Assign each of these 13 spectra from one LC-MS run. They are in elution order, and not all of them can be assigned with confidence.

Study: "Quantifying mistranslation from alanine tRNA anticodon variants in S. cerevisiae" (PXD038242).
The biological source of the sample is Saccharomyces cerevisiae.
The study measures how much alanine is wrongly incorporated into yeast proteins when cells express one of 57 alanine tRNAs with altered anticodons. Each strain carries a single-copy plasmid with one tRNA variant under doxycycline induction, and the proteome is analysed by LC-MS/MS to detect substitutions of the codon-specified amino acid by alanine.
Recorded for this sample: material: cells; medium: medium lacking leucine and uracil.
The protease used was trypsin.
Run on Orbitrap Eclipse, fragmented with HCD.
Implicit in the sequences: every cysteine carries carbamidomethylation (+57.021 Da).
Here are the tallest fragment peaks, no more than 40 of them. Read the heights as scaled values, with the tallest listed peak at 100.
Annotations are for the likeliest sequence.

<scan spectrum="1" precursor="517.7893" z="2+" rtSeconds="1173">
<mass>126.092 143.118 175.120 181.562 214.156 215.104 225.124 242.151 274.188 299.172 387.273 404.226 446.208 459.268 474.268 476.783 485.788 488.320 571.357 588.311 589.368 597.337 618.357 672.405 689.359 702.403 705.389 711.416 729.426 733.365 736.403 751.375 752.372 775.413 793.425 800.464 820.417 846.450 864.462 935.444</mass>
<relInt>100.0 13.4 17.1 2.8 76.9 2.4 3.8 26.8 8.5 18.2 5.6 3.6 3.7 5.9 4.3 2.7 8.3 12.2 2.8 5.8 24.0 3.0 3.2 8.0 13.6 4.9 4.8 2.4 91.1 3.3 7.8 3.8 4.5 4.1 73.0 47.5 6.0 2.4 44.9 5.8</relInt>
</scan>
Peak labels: y1 = 175.120, y2 = 274.188, y3 = 387.273, y4 = 488.320, y5 = 589.368, y6 = 736.403, y7 = 793.425, y8 = 864.462, b2 = 242.151, b3 = 299.172, b4 = 446.208, y5-H2O = 571.357, y6-CH4SO = 672.405, y7-CH4SO = 729.426, y7-H2O = 775.413, y8-CH4SO = 800.464, y8-H2O = 846.450, b2-NH3 = 225.124, a1 = 143.118, a2 = 214.156, prec-CH4SO++ = 485.788, immonium K(ac)-NH3 = 126.092
Matches:
* K[+42.0106]AGM[+15.9949]TTIVR	0.99
Elemental formula: C43H79N13O14S
Mass error: +4.9 ppm
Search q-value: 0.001
Source protein: Large ribosomal subunit protein uL3 (RPL3, P14126)
Species: Saccharomyces cerevisiae

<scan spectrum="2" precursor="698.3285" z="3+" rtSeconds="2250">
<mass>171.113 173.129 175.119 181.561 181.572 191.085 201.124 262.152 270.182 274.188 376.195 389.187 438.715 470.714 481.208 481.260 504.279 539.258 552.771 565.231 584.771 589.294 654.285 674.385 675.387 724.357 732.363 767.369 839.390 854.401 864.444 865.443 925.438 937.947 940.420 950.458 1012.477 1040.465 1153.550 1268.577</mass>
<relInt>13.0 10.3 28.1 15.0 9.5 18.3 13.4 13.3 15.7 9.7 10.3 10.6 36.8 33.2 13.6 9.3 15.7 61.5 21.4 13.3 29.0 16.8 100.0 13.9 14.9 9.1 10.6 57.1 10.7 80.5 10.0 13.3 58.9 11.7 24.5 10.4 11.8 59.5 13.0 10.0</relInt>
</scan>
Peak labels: y1 = 175.119, y2 = 262.152, y3 = 376.195, y4 = 539.258, y5 = 654.285, y6 = 767.369, y7 = 854.401, y8 = 925.438, y9 = 1040.465, y10 = 1153.550, y11 = 1268.577, y15++ = 937.947, b3 = 389.187, b7 = 940.420, b7++ = 470.714, b9++ = 584.771, a2 = 191.085, internal SL-CO = 173.129, internal SL = 201.124
Matches:
* M[+15.9949]AK[+42.0106]EHK[+42.0106]DIDASLDYNSR	0.90
Elemental formula: C87H137N25O33S
Mass error: +5.0 ppm
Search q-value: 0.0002
Source protein: 60S ribosomal export protein NMD3 (NMD3, P38861)
Species: Saccharomyces cerevisiae

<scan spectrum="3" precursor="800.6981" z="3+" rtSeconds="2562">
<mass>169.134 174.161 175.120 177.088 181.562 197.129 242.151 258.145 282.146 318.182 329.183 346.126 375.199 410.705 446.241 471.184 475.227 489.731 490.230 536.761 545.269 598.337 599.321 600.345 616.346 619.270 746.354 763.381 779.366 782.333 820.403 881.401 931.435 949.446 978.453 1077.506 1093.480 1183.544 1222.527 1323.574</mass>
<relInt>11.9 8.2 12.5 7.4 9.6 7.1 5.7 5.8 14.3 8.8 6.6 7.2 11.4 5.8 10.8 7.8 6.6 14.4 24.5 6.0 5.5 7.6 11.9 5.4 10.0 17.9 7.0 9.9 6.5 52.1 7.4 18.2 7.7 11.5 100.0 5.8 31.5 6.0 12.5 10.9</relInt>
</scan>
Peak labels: y1 = 175.120, y3 = 375.199, y4 = 490.230, y5 = 619.270, y6 = 782.333, y7 = 881.401, y8 = 978.453, y8++ = 489.731, y9 = 1093.480, y10 = 1222.527, y11 = 1323.574, b3 = 446.241, b4 = 616.346, b5 = 763.381, b6 = 820.403, b6++ = 410.705, b7 = 949.446, b7++ = 475.227, b8 = 1077.506, b2-NH3 = 282.146, b4-H2O = 598.337, b4-NH3 = 599.321, b5-NH3 = 746.354, b7-H2O = 931.435, prec-CH4SO+++ = 779.366, internal PV-CO = 169.134, internal PV = 197.129, internal K[+42.0106]F = 318.182, internal TED = 346.126
Matches:
* QK[+42.0106]FK[+42.0106]M[+15.9949]GEQTEDPVYEDAER	0.90
Elemental formula: C102H154N26O39S
Mass error: +5.7 ppm
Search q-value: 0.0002
Source protein: Reduced viability upon starvation protein 167 (RVS167, P39743)
Species: Saccharomyces cerevisiae

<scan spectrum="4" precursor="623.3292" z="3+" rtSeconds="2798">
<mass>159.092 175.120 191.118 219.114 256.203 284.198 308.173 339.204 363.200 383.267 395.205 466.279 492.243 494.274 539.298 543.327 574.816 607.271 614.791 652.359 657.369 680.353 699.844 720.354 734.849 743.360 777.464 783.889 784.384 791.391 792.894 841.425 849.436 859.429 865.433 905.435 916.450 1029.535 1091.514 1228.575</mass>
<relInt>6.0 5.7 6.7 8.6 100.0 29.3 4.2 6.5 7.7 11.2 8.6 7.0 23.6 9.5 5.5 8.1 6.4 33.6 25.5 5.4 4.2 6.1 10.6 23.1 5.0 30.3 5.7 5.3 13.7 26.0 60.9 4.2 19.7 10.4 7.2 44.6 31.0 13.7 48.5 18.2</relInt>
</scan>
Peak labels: y1 = 175.120, y3 = 363.200, y4 = 492.243, y5 = 607.271, y6 = 720.354, y7 = 791.391, y8 = 905.435, y9 = 1091.514, y10 = 1228.575, y10++ = 614.791, y11++ = 699.844, y12++ = 743.360, y13++ = 792.894, y14++ = 849.436, b2 = 284.198, b3 = 383.267, b6 = 777.464, b8++ = 539.298, b9++ = 574.816, y12-NH3++ = 734.849, y13-H2O++ = 783.889, y13-NH3++ = 784.384, b11-NH3++ = 680.353, a2 = 256.203, internal K[+42.0106]H = 308.173, internal SK[+42.0106]H = 395.205, internal VSK[+42.0106]H = 494.274, immonium W = 159.092
Matches:
* K[+42.0106]LVSK[+42.0106]HWNAIDESTR	0.90
Elemental formula: C82H130N24O26
Mass error: +3.7 ppm
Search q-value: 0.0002
Source protein: Importin subunit beta-4 (KAP123, P40069)
Species: Saccharomyces cerevisiae

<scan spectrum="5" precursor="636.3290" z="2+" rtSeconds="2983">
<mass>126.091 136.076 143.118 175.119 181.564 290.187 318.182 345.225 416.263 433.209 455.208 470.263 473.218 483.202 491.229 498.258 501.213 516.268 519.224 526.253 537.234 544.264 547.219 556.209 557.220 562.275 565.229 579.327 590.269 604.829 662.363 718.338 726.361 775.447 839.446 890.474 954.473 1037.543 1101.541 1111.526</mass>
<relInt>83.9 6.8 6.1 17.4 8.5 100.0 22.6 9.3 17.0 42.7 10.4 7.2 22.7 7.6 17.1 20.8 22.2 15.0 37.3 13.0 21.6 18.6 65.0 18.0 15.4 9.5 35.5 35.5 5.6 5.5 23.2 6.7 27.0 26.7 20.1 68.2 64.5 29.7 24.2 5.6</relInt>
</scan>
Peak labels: y1 = 175.119, y2 = 345.225, y3 = 416.263, y4 = 579.327, y5 = 726.361, y6 = 839.446, y7 = 954.473, y8 = 1101.541, b2 = 318.182, b3 = 433.209, y5-CH4SO = 662.363, y6-CH4SO = 775.447, y7-CH4SO = 890.474, y8-CH4SO = 1037.543, a1 = 143.118, a2 = 290.187, immonium K(ac)-NH3 = 126.091, immonium Y = 136.076
Matches:
* K[+42.0106]FDLM[+15.9949]YAK[+42.0106]R	0.90
Elemental formula: C58H90N14O16S
Mass error: +4.3 ppm
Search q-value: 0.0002

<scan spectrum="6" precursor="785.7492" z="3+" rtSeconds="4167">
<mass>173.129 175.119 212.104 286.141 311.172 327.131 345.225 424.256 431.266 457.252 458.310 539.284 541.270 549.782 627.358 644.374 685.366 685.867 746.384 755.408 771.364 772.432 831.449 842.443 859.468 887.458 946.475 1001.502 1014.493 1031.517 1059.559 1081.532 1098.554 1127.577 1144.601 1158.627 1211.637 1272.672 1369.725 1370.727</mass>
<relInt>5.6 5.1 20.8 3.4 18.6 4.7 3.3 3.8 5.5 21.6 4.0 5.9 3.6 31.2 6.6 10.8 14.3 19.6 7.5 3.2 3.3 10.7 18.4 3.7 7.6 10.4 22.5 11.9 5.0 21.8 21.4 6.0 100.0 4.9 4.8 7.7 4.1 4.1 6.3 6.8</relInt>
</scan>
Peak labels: y1 = 175.119, y2 = 345.225, y3 = 458.310, y5 = 644.374, y6 = 772.432, y7 = 887.458, y8 = 1001.502, y9 = 1098.554, y9++ = 549.782, y10 = 1211.637, b3 = 431.266, b6 = 746.384, b7 = 859.468, b9 = 1031.517, b10 = 1144.601, y6-NH3 = 755.408, y9-NH3 = 1081.532, y9-NH3++ = 541.270, b7-NH3 = 842.443, b9-NH3 = 1014.493, b10-NH3 = 1127.577, internal PN = 212.104, internal LGD = 286.141, internal PND = 327.131
Matches:
* FLK[+42.0106]NSNLGDIIPNDQGEIK[+42.0106]R	0.85
Elemental formula: C103H167N29O34
Mass error: +1.2 ppm
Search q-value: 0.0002

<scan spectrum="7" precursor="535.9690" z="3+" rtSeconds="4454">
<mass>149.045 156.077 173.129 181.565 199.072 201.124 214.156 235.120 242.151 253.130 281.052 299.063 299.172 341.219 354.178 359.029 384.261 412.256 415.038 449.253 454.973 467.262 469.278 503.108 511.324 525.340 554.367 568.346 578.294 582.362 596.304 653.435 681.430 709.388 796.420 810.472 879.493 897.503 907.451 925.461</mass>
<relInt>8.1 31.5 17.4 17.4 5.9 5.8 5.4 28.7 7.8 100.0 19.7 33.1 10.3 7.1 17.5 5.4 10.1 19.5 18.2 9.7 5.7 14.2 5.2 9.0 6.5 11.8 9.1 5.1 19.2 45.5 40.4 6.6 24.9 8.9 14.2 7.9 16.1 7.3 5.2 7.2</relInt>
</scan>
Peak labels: y1 = 156.077, y2 = 253.130, y3 = 354.178, y4 = 467.262, y5 = 596.304, y6 = 709.388, y7 = 796.420, y8 = 925.461, b2 = 242.151, b3 = 299.172, b4 = 412.256, b5 = 525.340, b6 = 582.362, b7 = 681.430, b7++ = 341.219, b8 = 810.472, b9 = 897.503, b9++ = 449.253, y2-H2O = 235.120, y5-H2O = 578.294, y8-H2O = 907.451, b9-H2O = 879.493, a2 = 214.156, a4 = 384.261, a6 = 554.367, a7 = 653.435, internal SI-CO = 173.129, internal SI = 201.124
Matches:
* K[+42.0106]AGLLGVESIELTPH	0.95
Elemental formula: C72H120N18O23
Mass error: +4.8 ppm
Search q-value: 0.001
Source protein: Multifunctional protein URA2 (URA2, P07259)
Species: Saccharomyces cerevisiae

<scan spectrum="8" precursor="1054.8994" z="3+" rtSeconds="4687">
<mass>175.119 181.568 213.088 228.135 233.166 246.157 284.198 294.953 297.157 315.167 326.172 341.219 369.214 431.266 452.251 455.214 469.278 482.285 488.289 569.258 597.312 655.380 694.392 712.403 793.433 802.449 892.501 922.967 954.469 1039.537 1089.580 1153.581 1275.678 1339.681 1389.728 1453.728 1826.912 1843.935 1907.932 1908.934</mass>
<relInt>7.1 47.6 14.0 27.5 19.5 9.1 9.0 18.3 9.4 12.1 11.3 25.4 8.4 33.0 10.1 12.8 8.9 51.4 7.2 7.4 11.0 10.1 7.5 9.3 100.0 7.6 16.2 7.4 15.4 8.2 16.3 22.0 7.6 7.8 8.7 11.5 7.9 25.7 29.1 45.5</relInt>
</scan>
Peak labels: y1 = 175.119, y2 = 246.157, y4 = 482.285, y5 = 597.312, y7 = 793.433, y8 = 892.501, y9 = 1039.537, y10 = 1153.581, y12 = 1339.681, y13 = 1453.728, y17 = 1907.932, y17++ = 954.469, b3 = 431.266, b4 = 488.289, b7 = 802.449, y10-CH4SO = 1089.580, y12-CH4SO = 1275.678, y13-CH4SO = 1389.728, y17-CH4SO = 1843.935, a2 = 233.166, internal PD = 213.088, internal K[+42.0106]G = 228.135, internal LK[+42.0106] = 284.198, internal K[+42.0106]GS-H2O = 297.157, internal K[+42.0106]GS = 315.167, internal IPD = 326.172, internal LK[+42.0106]G = 341.219, internal PDIE = 455.214, internal QLGK[+42.0106] = 469.278, internal PDIEN = 569.258, y17 iso1 = 1908.934
Matches:
* FLK[+42.0106]GSVQLGK[+42.0106]IPDIENSVNM[+15.9949]VPVDHVAR	0.85
Elemental formula: C140H228N38O43S
Mass error: +7.0 ppm
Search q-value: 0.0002
Source protein: L-2-aminoadipate reductase (LYS2, P07702)
Species: Saccharomyces cerevisiae

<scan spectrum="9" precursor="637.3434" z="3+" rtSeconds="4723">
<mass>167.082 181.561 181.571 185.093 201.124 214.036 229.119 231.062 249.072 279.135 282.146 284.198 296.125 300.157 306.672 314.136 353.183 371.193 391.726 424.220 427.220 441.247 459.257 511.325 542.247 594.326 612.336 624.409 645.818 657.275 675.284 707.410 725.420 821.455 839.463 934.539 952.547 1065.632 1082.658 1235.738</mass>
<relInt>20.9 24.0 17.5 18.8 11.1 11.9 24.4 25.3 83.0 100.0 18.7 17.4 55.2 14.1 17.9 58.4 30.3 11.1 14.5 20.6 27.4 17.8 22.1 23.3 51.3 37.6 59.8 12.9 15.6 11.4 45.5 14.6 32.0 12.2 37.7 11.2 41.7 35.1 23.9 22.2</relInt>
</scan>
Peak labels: y2 = 249.072, y6 = 675.284, b2 = 300.157, b3 = 371.193, b5 = 612.336, b5++ = 306.672, b6 = 725.420, b7++ = 391.726, b8 = 839.463, b9 = 952.547, b10 = 1065.632, b11 = 1235.738, y2-H2O = 231.062, y6-H2O = 657.275, b2-H2O = 282.146, b3-H2O = 353.183, b4-H2O = 424.220, b5-H2O = 594.326, b6-H2O = 707.410, b8-H2O = 821.455, b9-H2O = 934.539, internal PS-H2O = 167.082, internal PS = 185.093, internal LD-CO = 201.124, internal LD = 229.119, internal K[+42.0106]I = 284.198, internal PSE-H2O = 296.125, internal PSE = 314.136, internal PSEL = 427.220, internal PSELD = 542.247
Matches:
* EK[+42.0106]AAK[+42.0106]IGGLLK[+42.0106]PSELDD	0.90
Elemental formula: C84H140N20O30
Mass error: +2.1 ppm
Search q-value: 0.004
Source protein: Exportin-1 (CRM1, P30822)
Species: Saccharomyces cerevisiae

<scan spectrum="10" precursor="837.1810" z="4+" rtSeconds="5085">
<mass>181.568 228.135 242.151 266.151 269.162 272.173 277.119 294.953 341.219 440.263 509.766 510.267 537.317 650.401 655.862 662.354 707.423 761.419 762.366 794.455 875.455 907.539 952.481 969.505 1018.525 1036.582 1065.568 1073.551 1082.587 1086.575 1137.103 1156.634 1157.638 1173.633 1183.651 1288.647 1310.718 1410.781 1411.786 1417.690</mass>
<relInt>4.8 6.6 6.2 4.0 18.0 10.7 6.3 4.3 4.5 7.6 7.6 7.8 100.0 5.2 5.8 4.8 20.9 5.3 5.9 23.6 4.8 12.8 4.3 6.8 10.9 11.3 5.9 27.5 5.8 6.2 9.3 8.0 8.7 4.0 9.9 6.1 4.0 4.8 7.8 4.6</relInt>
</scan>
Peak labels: y6 = 762.366, y7 = 875.455, y9 = 1073.551, y11 = 1288.647, y12 = 1417.690, b5 = 662.354, b6 = 761.419, b8 = 1018.525, b8++ = 509.766, y17-H2O++ = 969.505, b8++ iso1 = 510.267
Matches:
* K[+42.0106]LSQYVQEMALGGPITK[+42.0106]ESQPTIEEDLTR	0.40

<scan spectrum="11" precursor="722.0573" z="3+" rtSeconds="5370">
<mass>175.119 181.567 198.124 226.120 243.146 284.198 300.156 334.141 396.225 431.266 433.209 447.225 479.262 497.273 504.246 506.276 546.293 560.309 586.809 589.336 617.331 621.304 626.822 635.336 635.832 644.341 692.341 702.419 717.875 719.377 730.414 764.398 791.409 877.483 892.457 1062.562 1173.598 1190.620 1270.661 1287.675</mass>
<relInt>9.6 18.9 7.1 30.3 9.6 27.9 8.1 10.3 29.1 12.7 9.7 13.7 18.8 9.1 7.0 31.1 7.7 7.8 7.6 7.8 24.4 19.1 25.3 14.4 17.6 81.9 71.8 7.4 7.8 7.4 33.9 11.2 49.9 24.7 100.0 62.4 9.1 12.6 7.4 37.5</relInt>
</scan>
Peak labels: y1 = 175.119, y4 = 506.276, y5 = 621.304, y6 = 692.341, y7 = 791.409, y8 = 892.457, y9 = 1062.562, y10 = 1190.620, y11 = 1287.675, y11++ = 644.341, y12++ = 717.875, b2 = 284.198, b3 = 431.266, b4 = 546.293, b5 = 617.331, b6 = 730.414, b7 = 877.483, y10-NH3 = 1173.598, y10-H2O++ = 586.809, y11-H2O++ = 635.336, y11-NH3++ = 635.832, b8-NH3++ = 479.262, a5 = 589.336, a6 = 702.419, internal PQ-CO = 198.124, internal PQ = 226.120, internal DAL = 300.156, internal FDA = 334.141, internal PQK[+42.0106] = 396.225, internal K[+42.0106]FD = 433.209, internal FDAL = 447.225, internal PQK[+42.0106]T = 497.273, internal K[+42.0106]FDA = 504.246
Matches:
* LK[+42.0106]FDALFPQK[+42.0106]TVADTVMR	0.90
Elemental formula: C99H158N24O28S
Mass error: +4.7 ppm
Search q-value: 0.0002
Source protein: Asparagine synthetase [glutamine-hydrolyzing] 1 (ASN1, P49089)
Species: Saccharomyces cerevisiae

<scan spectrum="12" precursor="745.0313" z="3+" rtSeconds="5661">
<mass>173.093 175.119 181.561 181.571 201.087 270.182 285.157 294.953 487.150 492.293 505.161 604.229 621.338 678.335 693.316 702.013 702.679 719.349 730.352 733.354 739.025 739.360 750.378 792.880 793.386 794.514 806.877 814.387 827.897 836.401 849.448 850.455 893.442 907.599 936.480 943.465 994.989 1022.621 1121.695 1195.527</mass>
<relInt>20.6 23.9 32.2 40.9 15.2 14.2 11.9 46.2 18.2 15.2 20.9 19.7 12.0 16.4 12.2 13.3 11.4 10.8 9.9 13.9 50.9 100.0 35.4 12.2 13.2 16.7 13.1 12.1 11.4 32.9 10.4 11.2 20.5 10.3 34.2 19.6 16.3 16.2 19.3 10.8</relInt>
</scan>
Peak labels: y1 = 175.119, y4 = 492.293, y5 = 621.338, y6 = 750.378, y7 = 849.448, y8 = 936.480, y13++ = 792.880, y14++ = 836.401, y16++ = 943.465, y17+++ = 678.335, y18+++ = 702.013, b2 = 201.087, b14++ = 806.877, y6-NH3 = 733.354, y14-NH3++ = 827.897, a2 = 173.093, prec-H2O+++ = 739.025, prec-NH3+++ = 739.360, y13++ iso1 = 793.386, y7 iso1 = 850.455
Matches:
* EAFTLSPELT[+79.9663]KSVEEAFVR	0.50
* EAFTLS[+79.9663]PELTKSVEEAFVR	0.40
Source protein: Valine--tRNA ligase, mitochondrial (VAS1, P07806)
Species: Saccharomyces cerevisiae

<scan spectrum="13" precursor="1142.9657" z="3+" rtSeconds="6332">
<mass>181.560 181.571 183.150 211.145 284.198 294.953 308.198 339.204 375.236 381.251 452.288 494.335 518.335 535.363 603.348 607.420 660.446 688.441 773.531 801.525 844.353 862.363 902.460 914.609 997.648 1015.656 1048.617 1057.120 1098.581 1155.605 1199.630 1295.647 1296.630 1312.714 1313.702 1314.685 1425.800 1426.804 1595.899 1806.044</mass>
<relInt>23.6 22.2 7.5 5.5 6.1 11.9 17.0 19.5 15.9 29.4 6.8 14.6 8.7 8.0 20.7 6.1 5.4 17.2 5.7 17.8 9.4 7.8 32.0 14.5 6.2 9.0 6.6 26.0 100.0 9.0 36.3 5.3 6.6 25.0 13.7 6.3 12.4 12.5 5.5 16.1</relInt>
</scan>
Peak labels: y3 = 375.236, y5 = 603.348, y8 = 902.460, y10 = 1098.581, b10 = 1199.630, b11 = 1312.714, internal PLP = 308.198, internal K[+42.0106]LP = 381.251, internal PVIKP = 535.363
Matches:
* QFVESEK[+42.0106]LPVIKPLPLHLESPVPSDIDISR with an M+2 precursor	0.35
* [+42.0106]-QFVESEKLPVIKPLPLHLESPVPSDIDISR with an M+2 precursor	0.10
* QFVESEKLPVIK[+42.0106]PLPLHLESPVPSDIDISR with an M+2 precursor	0.10